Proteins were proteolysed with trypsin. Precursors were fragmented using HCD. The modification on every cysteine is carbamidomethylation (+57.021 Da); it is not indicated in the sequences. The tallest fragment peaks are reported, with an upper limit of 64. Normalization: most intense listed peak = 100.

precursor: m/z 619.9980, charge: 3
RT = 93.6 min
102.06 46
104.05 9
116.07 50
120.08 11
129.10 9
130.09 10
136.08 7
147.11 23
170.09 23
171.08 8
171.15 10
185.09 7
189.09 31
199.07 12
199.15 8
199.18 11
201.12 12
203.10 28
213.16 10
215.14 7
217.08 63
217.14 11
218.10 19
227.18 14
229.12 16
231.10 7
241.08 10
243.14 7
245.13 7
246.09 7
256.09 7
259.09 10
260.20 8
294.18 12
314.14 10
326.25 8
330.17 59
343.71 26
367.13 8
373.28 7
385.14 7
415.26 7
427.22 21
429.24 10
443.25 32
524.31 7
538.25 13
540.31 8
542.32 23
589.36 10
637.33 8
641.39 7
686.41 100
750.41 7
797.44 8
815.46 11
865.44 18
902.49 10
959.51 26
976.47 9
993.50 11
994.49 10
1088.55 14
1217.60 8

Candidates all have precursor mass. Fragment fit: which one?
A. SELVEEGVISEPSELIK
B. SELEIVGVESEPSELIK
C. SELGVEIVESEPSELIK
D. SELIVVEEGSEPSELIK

Answer: D
The b and y ions that match come to 11 for A, 10 for B, 10 for C and 16 for D.

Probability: 0.99
Annotation: y(6) = 686.41, b(2) = 217.08, b(3) = 330.17, immonium E = 102.06, b(4) = 443.25, a(2) = 189.09, y(6)²⁺ = 343.71, y(9) = 959.51, b(5) = 542.32, y(1) = 147.11, int(PSEL) = 427.22, int(VE) = 229.12, y(10) = 1088.55, int(LI) = 227.18, b(2)-H2O = 199.07, int(VE-CO) = 201.12, int(LI-CO) = 199.18, y(7) = 815.46, int(SEP) = 314.14, y(8) = 902.49, int(EE) = 259.09, int(VV-CO) = 171.15, y(5) = 589.36, int(EE-H2O) = 241.08, int(IV) = 213.16, y(1)-NH3 = 130.09, y(1)-H2O = 129.10, y(11) = 1217.60, y(2) = 260.20, int(VV) = 199.15, y(7)-H2O = 797.44, int(PSELI) = 540.31, int(LIV) = 326.25, b(6) = 641.39, a(4) = 415.26, int(EL) = 243.14, int(PS) = 185.09, int(EL-CO) = 215.14, y(3) = 373.28, b(5)-H2O = 524.31, int(EE-CO) = 231.10